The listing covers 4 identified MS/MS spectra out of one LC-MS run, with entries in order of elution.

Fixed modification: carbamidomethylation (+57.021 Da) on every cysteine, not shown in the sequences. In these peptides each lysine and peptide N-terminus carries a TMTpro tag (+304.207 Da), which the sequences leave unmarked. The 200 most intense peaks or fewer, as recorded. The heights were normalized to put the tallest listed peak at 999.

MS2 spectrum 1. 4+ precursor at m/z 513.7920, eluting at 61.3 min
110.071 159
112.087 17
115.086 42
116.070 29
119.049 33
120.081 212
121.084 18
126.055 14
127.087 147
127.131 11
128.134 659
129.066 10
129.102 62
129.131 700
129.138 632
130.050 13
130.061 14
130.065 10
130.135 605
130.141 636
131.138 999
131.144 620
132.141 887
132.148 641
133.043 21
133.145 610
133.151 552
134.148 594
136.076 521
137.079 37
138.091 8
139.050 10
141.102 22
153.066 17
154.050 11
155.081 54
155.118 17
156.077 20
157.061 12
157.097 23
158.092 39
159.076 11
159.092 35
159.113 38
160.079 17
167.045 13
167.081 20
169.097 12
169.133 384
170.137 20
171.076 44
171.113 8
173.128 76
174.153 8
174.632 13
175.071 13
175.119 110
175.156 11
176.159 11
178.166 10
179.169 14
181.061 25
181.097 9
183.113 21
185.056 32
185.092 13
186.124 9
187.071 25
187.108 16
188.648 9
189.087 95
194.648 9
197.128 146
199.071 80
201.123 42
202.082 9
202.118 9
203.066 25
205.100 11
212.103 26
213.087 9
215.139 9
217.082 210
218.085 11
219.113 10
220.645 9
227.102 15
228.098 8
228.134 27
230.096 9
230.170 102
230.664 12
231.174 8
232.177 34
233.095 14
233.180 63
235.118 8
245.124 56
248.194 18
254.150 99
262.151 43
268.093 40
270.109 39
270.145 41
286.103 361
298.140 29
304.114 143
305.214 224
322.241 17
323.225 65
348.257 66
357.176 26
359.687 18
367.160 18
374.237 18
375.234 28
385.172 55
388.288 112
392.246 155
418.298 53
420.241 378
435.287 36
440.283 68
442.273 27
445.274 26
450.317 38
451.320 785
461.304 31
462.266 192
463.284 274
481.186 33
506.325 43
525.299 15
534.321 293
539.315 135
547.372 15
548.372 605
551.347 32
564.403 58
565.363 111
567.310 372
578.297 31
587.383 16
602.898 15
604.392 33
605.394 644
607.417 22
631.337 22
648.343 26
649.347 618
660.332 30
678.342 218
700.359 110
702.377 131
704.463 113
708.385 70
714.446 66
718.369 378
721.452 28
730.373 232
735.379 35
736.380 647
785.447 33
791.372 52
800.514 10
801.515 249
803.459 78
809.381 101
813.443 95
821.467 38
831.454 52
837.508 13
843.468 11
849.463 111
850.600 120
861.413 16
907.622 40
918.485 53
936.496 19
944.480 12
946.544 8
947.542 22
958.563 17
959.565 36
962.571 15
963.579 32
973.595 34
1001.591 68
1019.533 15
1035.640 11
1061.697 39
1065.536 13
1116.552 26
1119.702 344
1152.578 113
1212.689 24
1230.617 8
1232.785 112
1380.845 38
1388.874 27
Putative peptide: SAADSISESVPVGPK
Probability correct: 99%
Mass error: -0.3 ppm
Source protein: Ubiquitin carboxyl-terminal hydrolase (Usp5, A6ILL7)
Measured neutral mass: 2051.139 Da
Assignments: 127.131 = reporter ion, 128.134 = reporter ion, 129.131 = reporter ion, 129.138 = reporter ion, 130.135 = reporter ion, 130.141 = reporter ion, 131.138 = reporter ion, 131.144 = reporter ion, 132.141 = reporter ion, 132.148 = reporter ion, 133.145 = reporter ion, 133.151 = reporter ion, 134.148 = reporter ion, 254.150 = int. PVG, 286.103 = int. SES-H2O, 304.114 = int. SES, 305.214 = intact tag, 392.246 = b1, 435.287 = a2, 445.274 = b2-H2O, 451.320 = y1, 463.284 = b2, 506.325 = a3, 534.321 = b3, 548.372 = y2, 587.383 = y3-H2O, 605.394 = y3, 631.337 = b4-H2O, 649.347 = b4, 704.463 = y4, 708.385 = a5, 718.369 = b5-H2O, 736.380 = b5, 801.515 = y5, 821.467 = a6, 831.454 = b6-H2O, 849.463 = b6, 918.485 = b7-H2O, 936.496 = b7, 1065.536 = b8, 1152.578 = b9

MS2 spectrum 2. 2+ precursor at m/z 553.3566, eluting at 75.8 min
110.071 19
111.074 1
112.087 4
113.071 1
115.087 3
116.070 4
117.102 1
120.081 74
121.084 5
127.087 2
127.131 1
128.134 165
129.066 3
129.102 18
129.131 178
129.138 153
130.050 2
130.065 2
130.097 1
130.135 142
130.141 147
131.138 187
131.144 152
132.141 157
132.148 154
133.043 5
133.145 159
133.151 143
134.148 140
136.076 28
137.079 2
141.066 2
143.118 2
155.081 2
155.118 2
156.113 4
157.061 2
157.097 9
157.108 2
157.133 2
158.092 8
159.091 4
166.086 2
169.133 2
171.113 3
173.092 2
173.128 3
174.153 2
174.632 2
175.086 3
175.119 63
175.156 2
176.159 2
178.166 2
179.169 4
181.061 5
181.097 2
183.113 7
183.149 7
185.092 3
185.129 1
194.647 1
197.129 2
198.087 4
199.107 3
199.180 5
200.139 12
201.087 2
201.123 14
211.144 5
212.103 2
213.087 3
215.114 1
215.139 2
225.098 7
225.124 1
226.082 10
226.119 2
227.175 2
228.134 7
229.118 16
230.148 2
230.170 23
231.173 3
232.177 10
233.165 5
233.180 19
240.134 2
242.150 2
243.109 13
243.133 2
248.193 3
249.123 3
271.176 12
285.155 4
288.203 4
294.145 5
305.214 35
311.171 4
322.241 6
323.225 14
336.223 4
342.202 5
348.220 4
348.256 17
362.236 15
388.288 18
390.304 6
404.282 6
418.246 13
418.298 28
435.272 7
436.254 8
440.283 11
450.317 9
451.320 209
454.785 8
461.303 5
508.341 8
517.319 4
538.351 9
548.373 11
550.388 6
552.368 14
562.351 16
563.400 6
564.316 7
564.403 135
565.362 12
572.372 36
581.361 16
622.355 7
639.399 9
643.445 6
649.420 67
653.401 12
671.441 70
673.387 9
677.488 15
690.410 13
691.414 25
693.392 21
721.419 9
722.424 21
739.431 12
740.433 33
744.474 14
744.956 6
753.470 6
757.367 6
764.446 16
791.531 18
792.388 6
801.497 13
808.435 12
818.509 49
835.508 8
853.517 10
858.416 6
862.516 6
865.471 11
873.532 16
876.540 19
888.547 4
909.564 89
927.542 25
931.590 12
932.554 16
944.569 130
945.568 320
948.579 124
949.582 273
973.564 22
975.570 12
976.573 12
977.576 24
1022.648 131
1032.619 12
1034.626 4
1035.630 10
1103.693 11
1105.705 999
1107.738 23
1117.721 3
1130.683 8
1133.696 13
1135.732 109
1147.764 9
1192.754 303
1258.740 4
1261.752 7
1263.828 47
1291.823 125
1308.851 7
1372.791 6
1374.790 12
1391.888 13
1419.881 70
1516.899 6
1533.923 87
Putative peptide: GPLVFLR
Probability correct: 90%
Mass error: +0.6 ppm
Source protein: Ribosome-releasing factor 2, mitochondrial (Gfm2, Q5BJP6)
Measured neutral mass: 1104.699 Da
Assignments: 112.087 = imm(R-NH3), 120.081 = imm(F), 121.084 = imm(F) iso1, 127.131 = reporter ion, 128.134 = reporter ion, 129.131 = reporter ion, 129.138 = reporter ion, 130.135 = reporter ion, 130.141 = reporter ion, 131.138 = reporter ion, 131.144 = reporter ion, 132.141 = reporter ion, 132.148 = reporter ion, 133.145 = reporter ion, 133.151 = reporter ion, 134.148 = reporter ion, 157.108 = y1-H2O, 158.092 = y1-NH3, 175.119 = y1, 271.176 = y2-NH3, 288.203 = y2, 305.214 = intact tag, 362.236 = b1, 418.246 = y3-NH3, 435.272 = y3, 572.372 = b3, 643.445 = a4, 671.441 = b4, 744.474 = y6, 818.509 = b5, 931.590 = b6, 1105.705 = precursor

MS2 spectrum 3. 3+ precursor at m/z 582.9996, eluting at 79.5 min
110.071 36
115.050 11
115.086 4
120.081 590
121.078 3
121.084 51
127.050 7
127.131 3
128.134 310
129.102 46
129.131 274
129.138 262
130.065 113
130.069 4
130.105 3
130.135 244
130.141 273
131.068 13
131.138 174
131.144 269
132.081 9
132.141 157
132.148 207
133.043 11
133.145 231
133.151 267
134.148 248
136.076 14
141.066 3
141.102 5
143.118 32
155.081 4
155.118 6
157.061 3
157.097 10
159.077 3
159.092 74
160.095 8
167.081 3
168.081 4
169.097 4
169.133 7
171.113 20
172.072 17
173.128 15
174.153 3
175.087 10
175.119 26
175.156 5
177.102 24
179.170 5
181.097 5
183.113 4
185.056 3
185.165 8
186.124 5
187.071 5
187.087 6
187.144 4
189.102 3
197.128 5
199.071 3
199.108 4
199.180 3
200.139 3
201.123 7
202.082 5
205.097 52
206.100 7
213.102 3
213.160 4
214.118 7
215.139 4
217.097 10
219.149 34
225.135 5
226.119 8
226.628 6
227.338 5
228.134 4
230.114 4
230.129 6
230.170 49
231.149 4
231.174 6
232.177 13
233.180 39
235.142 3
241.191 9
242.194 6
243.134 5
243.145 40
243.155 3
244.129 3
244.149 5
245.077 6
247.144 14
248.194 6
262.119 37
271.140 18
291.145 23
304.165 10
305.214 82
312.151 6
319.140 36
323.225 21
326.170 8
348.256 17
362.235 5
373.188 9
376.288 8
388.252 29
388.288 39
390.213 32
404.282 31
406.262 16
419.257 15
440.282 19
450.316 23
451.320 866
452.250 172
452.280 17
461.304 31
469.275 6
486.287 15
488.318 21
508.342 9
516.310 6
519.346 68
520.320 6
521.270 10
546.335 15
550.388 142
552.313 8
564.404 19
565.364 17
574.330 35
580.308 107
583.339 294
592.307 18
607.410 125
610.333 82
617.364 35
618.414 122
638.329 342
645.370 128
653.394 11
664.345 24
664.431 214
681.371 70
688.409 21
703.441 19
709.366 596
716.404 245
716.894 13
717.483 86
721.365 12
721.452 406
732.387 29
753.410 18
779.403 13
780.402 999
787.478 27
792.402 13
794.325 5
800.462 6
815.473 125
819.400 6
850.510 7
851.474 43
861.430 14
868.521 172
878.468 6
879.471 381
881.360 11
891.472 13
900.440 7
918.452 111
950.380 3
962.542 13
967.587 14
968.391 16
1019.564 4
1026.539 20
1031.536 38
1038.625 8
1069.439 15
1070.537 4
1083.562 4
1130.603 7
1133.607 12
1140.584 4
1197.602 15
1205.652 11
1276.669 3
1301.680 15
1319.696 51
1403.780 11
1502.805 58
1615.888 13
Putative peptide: M[+15.9949]WAAVFGGGVK
Probability correct: 99%
Mass error: -0.8 ppm
Source protein: Dmx-like 2 (Dmxl2, F1M3W5)
Measured neutral mass: 1745.977 Da
Assignments: 115.050 = int. GG, 120.081 = imm(F), 121.084 = imm(F) iso1, 127.131 = reporter ion, 128.134 = reporter ion, 129.102 = int. GV-CO, 129.131 = reporter ion, 129.138 = reporter ion, 130.135 = reporter ion, 130.141 = reporter ion, 131.138 = reporter ion, 131.144 = reporter ion, 132.141 = reporter ion, 132.148 = reporter ion, 133.145 = reporter ion, 133.151 = reporter ion, 134.148 = reporter ion, 143.118 = int. AV-CO, 157.097 = int. GV, 159.092 = imm(W), 160.095 = imm(W) iso1, 171.113 = int. AV, 172.072 = int. GGG, 177.102 = int. FG-CO, 205.097 = int. FG, 206.100 = int. FG iso1, 214.118 = int. GGV, 219.149 = int. VF-CO, 247.144 = int. VF, 262.119 = int. FGG, 271.140 = int. GGGV, 304.165 = int. VFG, 305.214 = intact tag, 319.140 = int. FGGG, 451.320 = y1, 452.250 = b1, 550.388 = y2, 574.330 = b2-CH4SO, 607.410 = y3, 610.333 = a2, 638.329 = b2, 645.370 = b3-CH4SO, 664.431 = y4, 681.371 = a3, 709.366 = b3, 716.404 = b4-CH4SO, 721.452 = y5, 780.402 = b4, 815.473 = b5-CH4SO, 851.474 = a5, 868.521 = y6, 879.471 = b5, 962.542 = b6-CH4SO, 967.587 = y7, 1019.564 = b7-CH4SO, 1026.539 = b6, 1038.625 = y8, 1083.562 = b7, 1133.607 = b9-CH4SO, 1140.584 = b8, 1197.602 = b9

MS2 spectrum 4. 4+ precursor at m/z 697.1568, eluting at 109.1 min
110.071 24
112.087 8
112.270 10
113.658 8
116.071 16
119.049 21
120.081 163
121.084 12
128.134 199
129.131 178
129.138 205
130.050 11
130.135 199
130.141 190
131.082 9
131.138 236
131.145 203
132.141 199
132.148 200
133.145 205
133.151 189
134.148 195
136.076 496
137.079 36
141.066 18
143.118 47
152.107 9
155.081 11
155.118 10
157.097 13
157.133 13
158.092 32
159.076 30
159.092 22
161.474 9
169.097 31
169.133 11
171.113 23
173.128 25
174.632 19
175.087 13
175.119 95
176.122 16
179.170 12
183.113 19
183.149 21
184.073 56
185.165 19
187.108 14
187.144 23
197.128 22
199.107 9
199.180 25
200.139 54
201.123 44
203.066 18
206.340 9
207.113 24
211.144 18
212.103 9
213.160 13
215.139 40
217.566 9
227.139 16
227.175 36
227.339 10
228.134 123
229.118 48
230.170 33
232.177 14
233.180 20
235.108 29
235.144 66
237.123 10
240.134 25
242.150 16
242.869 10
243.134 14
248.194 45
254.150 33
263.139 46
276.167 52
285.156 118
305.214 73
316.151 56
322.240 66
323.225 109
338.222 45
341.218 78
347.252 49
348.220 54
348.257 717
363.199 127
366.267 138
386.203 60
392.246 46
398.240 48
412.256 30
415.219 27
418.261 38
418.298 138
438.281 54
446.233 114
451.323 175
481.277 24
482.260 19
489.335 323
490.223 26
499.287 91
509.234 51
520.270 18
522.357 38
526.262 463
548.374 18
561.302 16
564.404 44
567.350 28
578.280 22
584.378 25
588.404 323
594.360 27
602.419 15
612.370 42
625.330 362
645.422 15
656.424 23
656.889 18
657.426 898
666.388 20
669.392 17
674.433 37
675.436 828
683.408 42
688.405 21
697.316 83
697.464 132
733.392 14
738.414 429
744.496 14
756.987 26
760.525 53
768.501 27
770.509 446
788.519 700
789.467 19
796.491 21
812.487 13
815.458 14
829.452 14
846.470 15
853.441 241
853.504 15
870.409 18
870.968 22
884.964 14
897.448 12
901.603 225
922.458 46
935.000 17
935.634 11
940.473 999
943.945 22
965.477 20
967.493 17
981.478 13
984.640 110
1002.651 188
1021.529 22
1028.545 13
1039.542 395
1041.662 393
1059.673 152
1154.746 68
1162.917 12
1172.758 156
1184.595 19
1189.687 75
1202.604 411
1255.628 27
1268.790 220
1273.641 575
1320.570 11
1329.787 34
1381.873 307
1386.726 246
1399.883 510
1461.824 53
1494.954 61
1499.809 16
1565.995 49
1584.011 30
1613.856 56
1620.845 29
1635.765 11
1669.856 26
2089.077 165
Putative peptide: LAVSILTGINLLAYVSDLVYSTR
Probability correct: 99%
Mass error: +0.7 ppm
Source protein: Myeloid-associated differentiation marker (Myadm, Q6VBQ5)
Measured neutral mass: 2784.598 Da
Assignments: 112.087 = imm(R-NH3), 128.134 = reporter ion, 129.131 = reporter ion, 129.138 = reporter ion, 130.135 = reporter ion, 130.141 = reporter ion, 131.082 = int. TG-CO, 131.138 = reporter ion, 131.145 = reporter ion, 132.141 = reporter ion, 132.148 = reporter ion, 133.145 = reporter ion, 133.151 = reporter ion, 134.148 = reporter ion, 136.076 = imm(Y), 137.079 = imm(Y) iso1, 141.066 = int. TG-H2O, 143.118 = int. AV-CO, 158.092 = y1-NH3, 159.076 = int. TG, 169.097 = int. VS-H2O, 171.113 = int. AV, 173.128 = int. SI-CO, 175.119 = y1, 176.122 = y1 iso1, 183.113 = int. SI-H2O, 185.165 = int. LV-CO, 187.108 = int. VS, 187.144 = int. LT-CO, 197.128 = int. LT-H2O, 199.180 = int. IL-CO, 200.139 = int. IN-CO, 201.123 = int. SI, 203.066 = int. SD, 207.113 = int. AY-CO, 213.160 = int. LV, 215.139 = int. LT, 227.175 = int. IL, 228.134 = int. IN, 229.118 = int. DL, 235.108 = int. AY, 235.144 = int. YV-CO, 263.139 = int. YV, 276.167 = y2, 285.156 = int. GIN, 305.214 = intact tag, 316.151 = int. SDL, 341.218 = int. INL, 363.199 = y3, 386.203 = int. TGIN, 398.240 = int. GINL, 412.256 = int. NLLA, 415.219 = int. VSDL, 418.298 = b1, 489.335 = b2, 509.234 = y4-NH3, 520.270 = y9²⁺, 526.262 = y4, 588.404 = b3, 625.330 = y5, 657.426 = b4-H2O, 675.436 = b4, 738.414 = y6, 760.525 = a5, 770.509 = b5-H2O, 788.519 = b5, 853.441 = y7, 901.603 = b6, 922.458 = y8-H2O, 940.473 = y8, 984.640 = b7-H2O, 1002.651 = b7, 1021.529 = y9-H2O, 1039.542 = y9, 1041.662 = b8-H2O, 1059.673 = b8, 1154.746 = b9-H2O, 1172.758 = b9, 1184.595 = y10-H2O, 1202.604 = y10, 1255.628 = y11-H2O, 1268.790 = b10-H2O, 1273.641 = y11, 1381.873 = b11-H2O, 1386.726 = y12, 1399.883 = b11, 1494.954 = b12-H2O, 1499.809 = y13, 1565.995 = b13-H2O, 1584.011 = b13, 1613.856 = y14

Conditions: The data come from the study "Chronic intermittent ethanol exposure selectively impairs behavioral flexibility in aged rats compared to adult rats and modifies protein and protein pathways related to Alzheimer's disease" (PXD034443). Sample species: Rattus norvegicus. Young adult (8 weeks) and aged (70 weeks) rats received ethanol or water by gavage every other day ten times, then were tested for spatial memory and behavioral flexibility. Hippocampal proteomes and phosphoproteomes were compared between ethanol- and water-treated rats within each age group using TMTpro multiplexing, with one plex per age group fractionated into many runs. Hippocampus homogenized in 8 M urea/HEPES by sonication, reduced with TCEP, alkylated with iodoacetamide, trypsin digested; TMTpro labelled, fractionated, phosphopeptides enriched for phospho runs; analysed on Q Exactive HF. Conditions of this sample: material: hippocampus; time: aged (70 weeks old at start); tmt mix: ethanol gavage and water gavage rats; fraction: 22. Protein digestion was performed with trypsin. Data were collected on Q Exactive HF.